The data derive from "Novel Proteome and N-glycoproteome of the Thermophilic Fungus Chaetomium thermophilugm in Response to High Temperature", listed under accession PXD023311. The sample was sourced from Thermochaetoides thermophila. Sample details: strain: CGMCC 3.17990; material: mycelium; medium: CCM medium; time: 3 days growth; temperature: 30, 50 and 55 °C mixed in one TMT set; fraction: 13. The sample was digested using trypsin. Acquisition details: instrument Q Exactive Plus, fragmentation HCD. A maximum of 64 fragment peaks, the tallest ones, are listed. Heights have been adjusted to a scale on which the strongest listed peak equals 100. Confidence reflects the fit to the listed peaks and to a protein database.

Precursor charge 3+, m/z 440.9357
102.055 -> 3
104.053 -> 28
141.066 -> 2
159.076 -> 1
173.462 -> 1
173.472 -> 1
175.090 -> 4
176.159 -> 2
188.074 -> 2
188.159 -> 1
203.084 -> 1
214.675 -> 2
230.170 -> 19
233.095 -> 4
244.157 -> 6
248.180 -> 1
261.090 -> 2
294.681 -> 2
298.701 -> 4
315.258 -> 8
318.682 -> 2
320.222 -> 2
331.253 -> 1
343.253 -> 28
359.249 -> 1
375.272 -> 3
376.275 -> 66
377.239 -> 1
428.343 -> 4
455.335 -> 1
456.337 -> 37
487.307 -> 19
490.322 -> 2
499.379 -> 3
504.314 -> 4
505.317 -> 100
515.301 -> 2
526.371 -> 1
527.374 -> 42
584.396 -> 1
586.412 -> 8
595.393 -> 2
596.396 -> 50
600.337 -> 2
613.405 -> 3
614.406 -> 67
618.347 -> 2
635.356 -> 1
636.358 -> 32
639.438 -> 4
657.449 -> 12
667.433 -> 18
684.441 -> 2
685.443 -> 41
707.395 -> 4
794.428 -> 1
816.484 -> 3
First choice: [+229.1629]-LIASAMEK[+229.1629] [99%]
Modifications: a TMT 6/10/11-plex tag on the N-terminus and a TMT 6/10/11-plex tag on K8
Formula: C53[13C]8H107N11[15N]2O16S
Calculated mass: 1319.7889 Da
Mass error: -2.7 ppm
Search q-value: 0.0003
Neutral mass: 1319.785 Da
Order not shown by the fragments: none
Assigned peaks:
102.055,immonium E
104.053,immonium M
141.066,AS-H2O internal
159.076,AS internal
175.090,AM-CO internal
203.084,AM internal
230.170,whole tag
233.095,ME-CO internal
244.157,y2-H2O++
261.090,ME internal
315.258,a1+
318.682,y3++
343.253,b1+
359.249,y1-NH3+
376.275,y1+
428.343,a2+
456.337,b2+
487.307,y2-H2O+
499.379,a3+
505.317,y2+
527.374,b3+
586.412,a4+
596.396,b4-H2O+
614.406,b4+
618.347,y3-H2O+
636.358,y3+
657.449,a5+
667.433,b5-H2O+
685.443,b5+
707.395,y4+
794.428,y5+
816.484,b6+